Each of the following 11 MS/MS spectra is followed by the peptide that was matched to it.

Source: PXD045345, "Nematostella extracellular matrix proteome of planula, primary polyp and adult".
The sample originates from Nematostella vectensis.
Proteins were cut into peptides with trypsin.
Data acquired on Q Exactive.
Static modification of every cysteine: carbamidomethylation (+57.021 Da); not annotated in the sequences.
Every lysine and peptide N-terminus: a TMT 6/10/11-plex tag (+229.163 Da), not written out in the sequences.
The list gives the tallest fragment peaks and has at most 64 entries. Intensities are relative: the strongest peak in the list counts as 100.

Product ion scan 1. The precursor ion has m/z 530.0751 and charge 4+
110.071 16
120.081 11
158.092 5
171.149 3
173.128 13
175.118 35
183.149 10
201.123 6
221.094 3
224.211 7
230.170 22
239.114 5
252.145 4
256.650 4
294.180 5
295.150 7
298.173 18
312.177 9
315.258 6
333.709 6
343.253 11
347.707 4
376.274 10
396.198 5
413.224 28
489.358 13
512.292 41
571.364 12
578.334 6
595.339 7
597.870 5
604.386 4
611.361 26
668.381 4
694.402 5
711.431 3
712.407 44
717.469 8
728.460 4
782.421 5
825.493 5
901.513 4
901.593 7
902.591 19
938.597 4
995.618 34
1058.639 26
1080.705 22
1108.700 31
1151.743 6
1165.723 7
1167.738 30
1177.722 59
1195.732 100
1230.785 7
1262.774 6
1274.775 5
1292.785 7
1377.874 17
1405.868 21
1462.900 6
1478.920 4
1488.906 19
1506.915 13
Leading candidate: QTLRPIGISPITVVTHR
Confidence in the match: 0.99
Labelled peaks:
  110.07 imm. H
  158.09 y1-NH3
  173.13 internal IS-CO
  175.12 y1
  201.12 internal IS
  230.17 cleaved tag
  239.11 internal TH
  256.65 y4++
  295.15 y2-NH3
  298.17 internal ISP
  312.18 y2
  396.20 y3-NH3
  413.22 y3
  512.29 y4
  611.36 y5
  694.40 y6-H2O
  711.43 b4-NH3
  712.41 y6
  728.46 b4
  825.49 y7
  938.60 b6
  995.62 b7
  1080.71 a8
  1108.70 b8
  1167.74 a9
  1177.72 b9-H2O
  1195.73 b9
  1274.78 b10-H2O
  1292.79 b10
  1377.87 a11
  1405.87 b11
  1478.92 a12
  1488.91 b12-H2O
  1506.92 b12

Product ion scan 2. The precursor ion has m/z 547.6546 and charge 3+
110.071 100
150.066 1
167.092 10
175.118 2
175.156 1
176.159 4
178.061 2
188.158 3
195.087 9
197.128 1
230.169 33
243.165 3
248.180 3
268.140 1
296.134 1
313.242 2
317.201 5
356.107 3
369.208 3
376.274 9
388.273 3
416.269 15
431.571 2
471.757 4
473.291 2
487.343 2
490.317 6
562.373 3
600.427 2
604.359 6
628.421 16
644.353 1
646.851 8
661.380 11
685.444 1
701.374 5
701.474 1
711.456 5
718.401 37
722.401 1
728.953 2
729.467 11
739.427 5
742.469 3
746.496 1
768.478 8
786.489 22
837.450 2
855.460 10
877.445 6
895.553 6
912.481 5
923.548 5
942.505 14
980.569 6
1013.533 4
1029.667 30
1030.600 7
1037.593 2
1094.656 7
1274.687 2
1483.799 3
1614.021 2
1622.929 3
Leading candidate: SVVLTGHGGNNK
Confidence in the match: 0.99
Labelled peaks:
  110.07 imm. H
  167.09 internal GH-CO
  195.09 internal GH
  230.17 cleaved tag
  296.13 internal TGH
  317.20 b1
  376.27 y1
  388.27 a2
  416.27 b2
  473.29 y2-NH3
  487.34 a3
  490.32 y2
  600.43 a4
  604.36 y3
  628.42 b4
  644.35 y4-NH3
  661.38 y4
  701.37 y5-NH3
  701.47 a5
  711.46 b5-H2O
  718.40 y5
  729.47 b5
  768.48 b6-H2O
  786.49 b6
  855.46 y6
  895.55 a7
  912.48 y7
  923.55 b7
  980.57 b8
  1013.53 y8
  1037.59 b9

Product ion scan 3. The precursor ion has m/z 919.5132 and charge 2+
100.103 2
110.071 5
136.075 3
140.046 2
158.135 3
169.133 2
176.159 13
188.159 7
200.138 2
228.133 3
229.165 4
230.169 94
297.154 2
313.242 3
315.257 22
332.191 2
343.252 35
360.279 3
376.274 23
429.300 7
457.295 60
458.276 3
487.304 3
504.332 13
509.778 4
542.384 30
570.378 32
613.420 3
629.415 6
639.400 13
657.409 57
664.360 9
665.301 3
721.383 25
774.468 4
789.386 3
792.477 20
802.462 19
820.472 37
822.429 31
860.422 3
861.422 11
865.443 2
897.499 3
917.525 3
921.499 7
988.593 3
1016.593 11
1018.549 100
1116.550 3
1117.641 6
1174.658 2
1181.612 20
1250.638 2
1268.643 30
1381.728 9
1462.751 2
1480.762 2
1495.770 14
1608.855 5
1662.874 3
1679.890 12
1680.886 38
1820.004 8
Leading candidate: LNISYPVTGCQK
Confidence in the match: 0.99
Labelled peaks:
  136.08 imm. Y
  200.14 internal NI-CO
  228.13 internal NI
  230.17 cleaved tag
  315.26 a1
  343.25 b1
  376.27 y1
  429.30 a2
  457.30 b2
  487.30 y2-NH3
  504.33 y2
  509.78 y7++
  542.38 a3
  570.38 b3
  629.42 a4
  639.40 b4-H2O
  657.41 b4
  664.36 y3
  721.38 y4
  792.48 a5
  802.46 b5-H2O
  820.47 b5
  822.43 y5
  917.53 b6
  921.50 y6
  988.59 a7
  1016.59 b7
  1018.55 y7
  1117.64 b8
  1174.66 b9
  1181.61 y8
  1250.64 y9-H2O
  1268.64 y9
  1381.73 y10
  1462.75 b11
  1495.77 y11

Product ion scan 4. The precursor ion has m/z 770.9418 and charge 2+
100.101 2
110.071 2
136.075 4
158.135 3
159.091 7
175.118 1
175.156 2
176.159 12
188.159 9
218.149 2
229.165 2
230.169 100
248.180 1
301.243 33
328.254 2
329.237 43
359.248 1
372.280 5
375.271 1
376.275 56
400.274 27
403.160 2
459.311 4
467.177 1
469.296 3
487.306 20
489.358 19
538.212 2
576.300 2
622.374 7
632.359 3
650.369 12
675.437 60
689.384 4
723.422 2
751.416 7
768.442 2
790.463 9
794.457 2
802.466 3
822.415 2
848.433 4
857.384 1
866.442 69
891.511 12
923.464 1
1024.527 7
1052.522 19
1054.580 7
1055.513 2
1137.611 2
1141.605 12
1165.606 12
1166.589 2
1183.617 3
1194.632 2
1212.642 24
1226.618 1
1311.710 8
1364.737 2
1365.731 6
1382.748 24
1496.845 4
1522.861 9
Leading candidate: VASYTDWIK
Confidence in the match: 0.99
Labelled peaks:
  136.08 imm. Y
  159.09 imm. W
  230.17 cleaved tag
  301.24 a1
  329.24 b1
  359.25 y1-NH3
  372.28 a2
  376.28 y1
  400.27 b2
  403.16 internal TDW
  459.31 a3
  467.18 internal SYTD
  469.30 b3-H2O
  487.31 b3
  489.36 y2
  622.37 a4
  632.36 b4-H2O
  650.37 b4
  675.44 y3
  723.42 a5
  751.42 b5
  790.46 y4
  848.43 b6-H2O
  866.44 b6
  891.51 y5
  1024.53 a7
  1052.52 b7
  1054.58 y6
  1137.61 a8
  1141.61 y7
  1165.61 b8
  1194.63 y8-H2O
  1212.64 y8

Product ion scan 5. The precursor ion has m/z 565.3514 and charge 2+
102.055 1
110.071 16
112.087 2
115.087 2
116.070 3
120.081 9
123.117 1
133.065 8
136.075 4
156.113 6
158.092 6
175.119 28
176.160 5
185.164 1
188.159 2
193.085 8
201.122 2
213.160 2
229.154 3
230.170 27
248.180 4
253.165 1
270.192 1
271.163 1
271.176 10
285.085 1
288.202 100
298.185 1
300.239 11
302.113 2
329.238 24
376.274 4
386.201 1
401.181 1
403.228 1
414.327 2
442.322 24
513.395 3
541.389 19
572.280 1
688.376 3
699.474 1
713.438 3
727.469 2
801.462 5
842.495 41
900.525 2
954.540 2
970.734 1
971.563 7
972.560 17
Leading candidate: VIVWDLR
Confidence in the match: 0.99
Labelled peaks:
  112.09 imm. R-NH3
  158.09 y1-NH3
  175.12 y1
  185.16 internal IV-CO
  213.16 internal IV
  230.17 cleaved tag
  270.19 y2-H2O
  271.18 y2-NH3
  288.20 y2
  302.11 internal WD
  329.24 b1
  386.20 y3-NH3
  401.18 internal VWD
  403.23 y3
  414.33 a2
  442.32 b2
  513.40 a3
  541.39 b3
  572.28 y4-NH3
  688.38 y5
  699.47 a4
  727.47 b4
  801.46 y6
  842.50 b5

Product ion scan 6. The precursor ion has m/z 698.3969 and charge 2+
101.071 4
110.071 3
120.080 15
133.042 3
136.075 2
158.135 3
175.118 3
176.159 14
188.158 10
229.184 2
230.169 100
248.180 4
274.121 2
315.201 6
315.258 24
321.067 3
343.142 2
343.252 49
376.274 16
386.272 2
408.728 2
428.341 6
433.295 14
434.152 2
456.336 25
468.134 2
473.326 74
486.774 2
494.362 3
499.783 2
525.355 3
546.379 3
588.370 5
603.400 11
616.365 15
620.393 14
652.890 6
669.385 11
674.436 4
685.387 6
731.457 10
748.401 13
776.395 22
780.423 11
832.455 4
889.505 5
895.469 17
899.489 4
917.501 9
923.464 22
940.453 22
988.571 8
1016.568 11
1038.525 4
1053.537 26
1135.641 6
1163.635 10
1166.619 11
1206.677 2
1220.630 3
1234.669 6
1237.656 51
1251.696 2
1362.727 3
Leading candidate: LLCCFPK
Confidence in the match: 0.99
Labelled peaks:
  120.08 imm. F
  133.04 imm. C(cam)
  230.17 cleaved tag
  274.12 internal LC
  315.26 a1
  321.07 internal CC
  343.25 b1
  376.27 y1
  428.34 a2
  434.15 internal LCC
  456.34 b2
  468.13 internal CCF
  473.33 y2
  588.37 a3
  616.37 b3
  620.39 y3
  748.40 a4
  776.40 b4
  780.42 y4
  895.47 a5
  923.46 b5
  940.45 y5
  1053.54 y6

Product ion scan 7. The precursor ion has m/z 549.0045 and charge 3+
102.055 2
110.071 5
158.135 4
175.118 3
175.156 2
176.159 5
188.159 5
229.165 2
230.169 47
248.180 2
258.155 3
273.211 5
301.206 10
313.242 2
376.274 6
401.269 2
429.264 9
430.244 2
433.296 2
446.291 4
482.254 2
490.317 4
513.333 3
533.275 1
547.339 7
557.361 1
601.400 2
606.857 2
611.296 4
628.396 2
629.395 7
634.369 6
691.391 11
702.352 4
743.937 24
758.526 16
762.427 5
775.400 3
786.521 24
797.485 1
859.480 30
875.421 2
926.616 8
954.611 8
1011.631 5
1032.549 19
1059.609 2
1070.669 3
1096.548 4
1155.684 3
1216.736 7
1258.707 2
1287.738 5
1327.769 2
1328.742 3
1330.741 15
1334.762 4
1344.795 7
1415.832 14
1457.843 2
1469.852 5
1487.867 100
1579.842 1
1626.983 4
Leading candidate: AQKPAGSGGGK
Confidence in the match: 0.99
Labelled peaks:
  230.17 cleaved tag
  273.21 a1
  301.21 b1
  376.27 y1
  401.27 a2
  429.26 b2
  430.24 y8++
  433.30 y2
  490.32 y3
  547.34 y4
  606.86 b9++
  634.37 y5
  691.39 y6
  758.53 a3
  762.43 y7
  786.52 b3
  859.48 y8
  926.62 a5
  954.61 b5
  1011.63 b6
  1155.68 b8
  1216.74 y9
  1327.77 y10-NH3
  1344.80 y10

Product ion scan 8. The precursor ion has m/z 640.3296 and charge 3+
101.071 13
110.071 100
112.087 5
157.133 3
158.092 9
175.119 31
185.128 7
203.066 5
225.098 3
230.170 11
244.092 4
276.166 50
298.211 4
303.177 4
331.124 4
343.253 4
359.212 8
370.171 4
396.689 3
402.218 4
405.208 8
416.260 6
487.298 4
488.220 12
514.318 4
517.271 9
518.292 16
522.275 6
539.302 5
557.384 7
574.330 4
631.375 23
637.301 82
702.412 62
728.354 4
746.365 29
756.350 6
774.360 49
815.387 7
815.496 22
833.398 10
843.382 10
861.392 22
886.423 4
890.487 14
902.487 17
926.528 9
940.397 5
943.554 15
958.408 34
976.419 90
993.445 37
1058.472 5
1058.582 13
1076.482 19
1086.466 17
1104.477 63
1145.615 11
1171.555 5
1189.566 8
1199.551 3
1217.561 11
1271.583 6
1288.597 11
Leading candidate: EYDHSDQIALLETR
Confidence in the match: 0.99
Labelled peaks:
  101.07 imm. Q
  110.07 imm. H
  112.09 imm. R-NH3
  157.13 internal IA-CO
  158.09 y1-NH3
  175.12 y1
  185.13 internal IA
  203.07 internal SD
  225.10 internal HS
  230.17 cleaved tag
  244.09 internal DQ
  276.17 y2
  298.21 internal IAL
  331.12 internal SDQ
  359.21 b1
  405.21 y3
  518.29 y4
  522.28 b2
  631.38 y5
  637.30 b3
  702.41 y6
  746.37 a4
  756.35 b4-H2O
  774.36 b4
  815.50 y7
  833.40 a5
  843.38 b5-H2O
  861.39 b5
  926.53 y8-NH3
  943.55 y8
  958.41 b6-H2O
  976.42 b6
  1058.58 y9
  1076.48 a7
  1086.47 b7-H2O
  1104.48 b7
  1145.62 y10
  1189.57 a8
  1199.55 b8-H2O
  1217.56 b8
  1288.60 b9

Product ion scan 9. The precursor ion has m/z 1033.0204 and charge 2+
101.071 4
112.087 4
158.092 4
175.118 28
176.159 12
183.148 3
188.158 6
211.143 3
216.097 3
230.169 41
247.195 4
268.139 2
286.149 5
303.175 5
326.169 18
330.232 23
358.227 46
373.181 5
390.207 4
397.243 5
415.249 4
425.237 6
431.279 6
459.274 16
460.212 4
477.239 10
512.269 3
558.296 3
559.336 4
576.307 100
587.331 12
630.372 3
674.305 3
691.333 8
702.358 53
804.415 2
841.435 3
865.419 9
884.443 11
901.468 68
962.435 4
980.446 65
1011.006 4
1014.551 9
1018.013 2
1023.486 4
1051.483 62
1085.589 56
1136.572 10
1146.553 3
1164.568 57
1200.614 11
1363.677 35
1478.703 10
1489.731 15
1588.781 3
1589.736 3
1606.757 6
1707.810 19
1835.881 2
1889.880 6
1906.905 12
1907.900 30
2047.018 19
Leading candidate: QTQDYDAIPLDVSSQR
Confidence in the match: 0.99
Labelled peaks:
  101.07 imm. Q
  112.09 imm. R-NH3
  158.09 y1-NH3
  175.12 y1
  183.15 internal IP-CO
  211.14 internal IP
  216.10 internal SQ
  230.17 cleaved tag
  286.15 y2-NH3
  303.18 y2
  326.17 internal PLD
  330.23 a1
  358.23 b1
  373.18 y3-NH3
  390.21 y3
  425.24 internal PLDV
  431.28 a2
  459.27 b2
  460.21 y4-NH3
  477.24 y4
  512.27 internal PLDVS
  558.30 y5-H2O
  559.34 a3
  576.31 y5
  587.33 b3
  674.31 y6-NH3
  691.33 y6
  702.36 b4
  804.42 y7
  865.42 b5
  884.44 y8-NH3
  901.47 y8
  962.44 b6-H2O
  980.45 b6
  1014.55 y9
  1023.49 a7
  1051.48 b7
  1085.59 y10
  1136.57 a8
  1146.55 b8-H2O
  1164.57 b8
  1200.61 y11
  1363.68 y12
  1478.70 y13
  1489.73 b11
  1589.74 y14-NH3
  1606.76 y14
  1707.81 y15

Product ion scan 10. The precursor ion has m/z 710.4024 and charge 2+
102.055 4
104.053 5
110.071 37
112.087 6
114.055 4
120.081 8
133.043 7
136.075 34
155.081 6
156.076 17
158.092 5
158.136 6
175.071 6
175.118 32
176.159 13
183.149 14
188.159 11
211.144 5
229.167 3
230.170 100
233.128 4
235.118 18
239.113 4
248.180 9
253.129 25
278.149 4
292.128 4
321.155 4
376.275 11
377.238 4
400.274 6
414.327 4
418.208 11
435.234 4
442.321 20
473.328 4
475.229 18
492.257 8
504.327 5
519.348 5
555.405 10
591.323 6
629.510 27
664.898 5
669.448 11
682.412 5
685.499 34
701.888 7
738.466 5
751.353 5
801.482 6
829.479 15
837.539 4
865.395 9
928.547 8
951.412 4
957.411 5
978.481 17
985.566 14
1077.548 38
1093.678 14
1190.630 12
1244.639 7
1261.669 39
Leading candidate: IVLNCVGPYR
Confidence in the match: 0.99
Labelled peaks:
  112.09 imm. R-NH3
  133.04 imm. C(cam)
  136.08 imm. Y
  158.09 y1-NH3
  175.12 y1
  230.17 cleaved tag
  321.16 y2-NH3
  414.33 a2
  418.21 y3-NH3
  435.23 y3
  442.32 b2
  475.23 y4-NH3
  492.26 y4
  555.41 b3
  591.32 y5
  669.45 b4
  701.89 parent-NH3++
  751.35 y6
  801.48 a5
  829.48 b5
  865.40 y7
  928.55 b6
  978.48 y8
  985.57 b7
  1077.55 y9

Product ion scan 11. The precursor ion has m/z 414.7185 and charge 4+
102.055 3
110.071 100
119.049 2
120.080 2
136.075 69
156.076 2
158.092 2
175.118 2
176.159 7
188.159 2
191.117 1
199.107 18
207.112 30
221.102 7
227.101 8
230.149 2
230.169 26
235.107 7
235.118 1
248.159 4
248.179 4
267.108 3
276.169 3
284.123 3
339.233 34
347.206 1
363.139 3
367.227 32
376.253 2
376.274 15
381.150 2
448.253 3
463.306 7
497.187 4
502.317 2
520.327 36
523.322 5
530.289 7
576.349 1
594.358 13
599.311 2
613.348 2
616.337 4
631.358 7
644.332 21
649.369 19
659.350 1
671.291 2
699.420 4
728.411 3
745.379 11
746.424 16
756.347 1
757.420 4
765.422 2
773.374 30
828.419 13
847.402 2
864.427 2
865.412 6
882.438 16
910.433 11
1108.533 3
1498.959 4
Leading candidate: HYNEHPEGSK
Confidence in the match: 0.99
Labelled peaks:
  102.06 imm. E
  110.07 imm. H
  136.08 imm. Y
  199.11 internal PE-CO
  227.10 internal PE
  230.17 cleaved tag
  235.12 internal HP
  267.11 internal EH
  284.12 internal PEG
  339.23 a1
  363.14 internal NEH-H2O
  367.23 b1
  376.27 y1
  381.15 internal NEH
  463.31 y2
  502.32 y3-H2O
  520.33 y3
  530.29 b2
  616.34 a3
  631.36 y4-H2O
  644.33 b3
  649.37 y4
  728.41 y5-H2O
  745.38 a4
  746.42 y5
  756.35 b4-NH3
  773.37 b4
  882.44 a5
  910.43 b5